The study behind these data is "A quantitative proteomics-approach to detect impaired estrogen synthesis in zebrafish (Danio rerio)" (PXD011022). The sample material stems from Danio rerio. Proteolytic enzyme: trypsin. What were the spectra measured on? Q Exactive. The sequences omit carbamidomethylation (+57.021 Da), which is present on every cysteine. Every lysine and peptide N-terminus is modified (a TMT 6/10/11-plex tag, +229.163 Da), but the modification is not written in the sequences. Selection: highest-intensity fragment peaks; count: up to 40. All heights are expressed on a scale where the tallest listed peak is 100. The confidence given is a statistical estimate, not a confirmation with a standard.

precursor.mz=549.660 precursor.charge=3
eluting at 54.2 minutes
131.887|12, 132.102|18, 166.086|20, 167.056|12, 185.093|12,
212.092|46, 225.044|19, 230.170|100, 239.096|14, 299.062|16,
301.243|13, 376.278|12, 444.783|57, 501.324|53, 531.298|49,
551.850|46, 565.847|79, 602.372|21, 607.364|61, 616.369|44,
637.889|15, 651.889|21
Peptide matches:
- VSDKLETAVNL | very strong, 99%
Modified residues: only the fixed ones
Formula: C67[13C]8H129N15[15N]2O23
Share of listed intensity explained: 67%
Cleavages seen: 7 of 10
Protein match: Non-selective voltage-gated ion channel VDAC2 (vdac2, Q8AWD0)
Location: 198-208
Observed mass: 1645.958 Da
Cleavage: one end was not made by the enzyme
Order not fixed by the main ion series: V1-D3, V9-N10
Identified fragments:
132.102,y1
230.170,tag ion
301.243,a1
444.783,b4²⁺
501.324,b5²⁺
531.298,b3
565.847,b6²⁺
607.364,b7-H2O²⁺
616.369,b7²⁺
651.889,b8²⁺